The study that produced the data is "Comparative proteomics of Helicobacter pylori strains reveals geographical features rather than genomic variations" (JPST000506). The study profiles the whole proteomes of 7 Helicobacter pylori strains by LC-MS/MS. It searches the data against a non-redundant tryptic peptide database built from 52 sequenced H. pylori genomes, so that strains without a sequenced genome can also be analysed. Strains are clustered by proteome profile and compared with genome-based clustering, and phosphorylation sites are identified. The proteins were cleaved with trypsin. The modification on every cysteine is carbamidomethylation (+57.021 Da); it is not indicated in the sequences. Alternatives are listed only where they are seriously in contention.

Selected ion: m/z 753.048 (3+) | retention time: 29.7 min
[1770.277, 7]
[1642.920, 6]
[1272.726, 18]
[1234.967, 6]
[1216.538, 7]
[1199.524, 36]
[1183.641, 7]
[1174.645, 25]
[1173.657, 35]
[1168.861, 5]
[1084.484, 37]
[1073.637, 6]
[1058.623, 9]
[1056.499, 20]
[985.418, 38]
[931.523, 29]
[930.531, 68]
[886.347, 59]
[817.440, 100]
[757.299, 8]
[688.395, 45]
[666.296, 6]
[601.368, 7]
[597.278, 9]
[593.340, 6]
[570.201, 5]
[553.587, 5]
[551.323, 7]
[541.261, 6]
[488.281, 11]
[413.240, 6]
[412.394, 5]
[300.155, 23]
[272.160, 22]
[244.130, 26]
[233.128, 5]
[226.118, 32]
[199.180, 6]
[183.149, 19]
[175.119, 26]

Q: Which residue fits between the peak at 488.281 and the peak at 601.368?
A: The interval measures 113.087 and matches leucine or isoleucine (L/I), residue mass 113.084.

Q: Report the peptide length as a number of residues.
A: It has 19 residues.

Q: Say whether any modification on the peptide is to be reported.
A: Nope.

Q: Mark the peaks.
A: y(1) (175.119) | y(4) (488.281) | y(5) (601.368) | y(6) (688.395) | y(7) (817.440) | y(8) (930.531) | y(9) (1058.623) | y(10) (1173.657) | y(11) (1272.726) | b(5) (597.278) | b(6) (757.299) | b(7) (886.347) | b(8) (985.418) | b(9) (1084.484) | b(10) (1199.524) | a(9) (1056.499) | int DK (244.130) | int SLA (272.160) | y(8)+i (931.523) | y(10)+i (1174.645)

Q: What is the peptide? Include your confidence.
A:
1) RYYGGCEVVDKIESLAIER: very strong